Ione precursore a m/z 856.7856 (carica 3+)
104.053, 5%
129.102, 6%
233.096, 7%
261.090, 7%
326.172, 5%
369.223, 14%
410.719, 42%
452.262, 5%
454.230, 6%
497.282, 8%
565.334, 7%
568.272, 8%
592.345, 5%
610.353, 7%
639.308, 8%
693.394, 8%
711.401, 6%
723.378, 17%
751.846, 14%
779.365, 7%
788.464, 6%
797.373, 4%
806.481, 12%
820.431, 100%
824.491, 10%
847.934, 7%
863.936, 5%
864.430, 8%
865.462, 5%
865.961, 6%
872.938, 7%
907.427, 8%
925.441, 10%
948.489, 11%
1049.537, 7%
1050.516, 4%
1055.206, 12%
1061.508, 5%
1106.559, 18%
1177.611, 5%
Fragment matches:
| m/z | ion |
|---|---|
| 820.431 | y7+ |
| 410.719 | y7++ |
| 1106.559 | y10+ |
| 723.378 | y6+ |
| 369.223 | y3+ |
| 806.481 | b9-H2O+ |
| 948.489 | y8+ |
| 824.491 | b9+ |
| 864.430 | y16-NH3++ |
| 568.272 | int PLDQN |
| 693.394 | b8-H2O+ |
| 497.282 | y4+ |
| 639.308 | int PLDQNA |
| 1049.537 | y9+ |
| 872.938 | y16++ |
| 610.353 | b7+ |
| 454.230 | int PLDQ |
| 711.401 | b8+ |
| 863.936 | y16-H2O++ |
| 592.345 | b7-H2O+ |
| 326.172 | int PLD |
| 1177.611 | y11+ |
Suggested sequence: LGAPATVTIPLDQNAGTQPPEQPRP
Confidence: fairly confident, 90%
Elemental formula: C112H182N32O37
Theoretical neutral mass: 2567.3344 Da
Share of listed intensity explained: 72%
Protein match: Secretion protein HlyD family protein (Amuc_1382, B2UKT3)
Protein positions: 316-340
Organism: Akkermansia muciniphila
Order not shown by the fragments: L1-V7, P10-N14, P20-E21, P23-P25

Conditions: The biological material was derived from Akkermansia muciniphila ATCC BAA-835. Sample details: strain: MucT (ATCC BAA-835); material: cells; medium: basal medium; treatment: vehicle control; time: 21 h. For digestion, trypsin was used. Which instrument and fragmentation? Orbitrap Exploris 480 and HCD.